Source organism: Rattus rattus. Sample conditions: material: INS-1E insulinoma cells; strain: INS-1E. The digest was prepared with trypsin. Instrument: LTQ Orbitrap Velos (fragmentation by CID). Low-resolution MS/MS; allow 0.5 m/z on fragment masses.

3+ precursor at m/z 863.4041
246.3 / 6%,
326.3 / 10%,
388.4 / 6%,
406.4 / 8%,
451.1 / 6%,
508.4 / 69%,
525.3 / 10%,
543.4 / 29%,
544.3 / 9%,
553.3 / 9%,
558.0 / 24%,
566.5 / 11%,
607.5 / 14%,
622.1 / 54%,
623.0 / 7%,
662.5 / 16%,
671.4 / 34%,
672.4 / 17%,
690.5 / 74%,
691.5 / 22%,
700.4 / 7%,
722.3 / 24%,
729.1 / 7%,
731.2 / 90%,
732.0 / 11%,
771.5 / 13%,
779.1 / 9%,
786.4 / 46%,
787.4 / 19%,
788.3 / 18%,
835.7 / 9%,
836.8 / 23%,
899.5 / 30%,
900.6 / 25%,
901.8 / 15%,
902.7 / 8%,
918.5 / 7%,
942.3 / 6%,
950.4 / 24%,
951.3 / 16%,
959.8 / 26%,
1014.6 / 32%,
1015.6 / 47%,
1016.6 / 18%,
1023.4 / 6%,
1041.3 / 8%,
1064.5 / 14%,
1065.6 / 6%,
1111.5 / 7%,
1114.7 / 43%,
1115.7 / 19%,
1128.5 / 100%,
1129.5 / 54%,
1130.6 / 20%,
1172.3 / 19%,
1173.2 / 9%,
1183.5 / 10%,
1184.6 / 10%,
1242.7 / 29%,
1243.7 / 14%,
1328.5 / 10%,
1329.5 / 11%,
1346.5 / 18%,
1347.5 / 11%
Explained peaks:
y2 +AR	246.3
y5 +YM[+15.9949]D	671.4
y6 +D	786.4
y7 +L	899.5
y8 +D	1014.6
y9 +N	1128.5
y10 +W[+31.9898]	1346.5
y16 2+	1023.4
b1 +[+304.2054]-T	406.4
b2 +H	543.4
b3 +F	690.5
b5 2+ +PL	451.1
b6 +D	1015.6
b7 2+ +V	558.0
b8 +Q	1242.7
b8 2+	622.1
b9 2+ +W[+31.9898]	731.2
b13 2+	959.8
b14 2+ +Y	1041.3
b16 2+ +M[+15.9949]D	1172.3
y9-NH3	1111.5
b2-H2O	525.3
a3	662.5
y4 or b6 2+	508.4
b10-H2O 2+ or y12-NH3 2+	779.1
b7 or b15 2+	1114.7
b2 isotope	544.3
b3 isotope	691.5
b6 isotope	1016.6
y9 isotope	1129.5
b8 isotope	1243.7
y10 isotope	1347.5
Possible peptides: {"[+304.2054]-THFPLDVQW[+31.9898]NDLDYM[+15.9949]DAR": 0.90}
Mass error: -2.0 ppm
Explained intensity: 70%
Bonds covered: 14 of 17
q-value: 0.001
Observed mass: 2587.190 Da
Order not shown by the fragments: P4-L5, M15-D16, A17-R18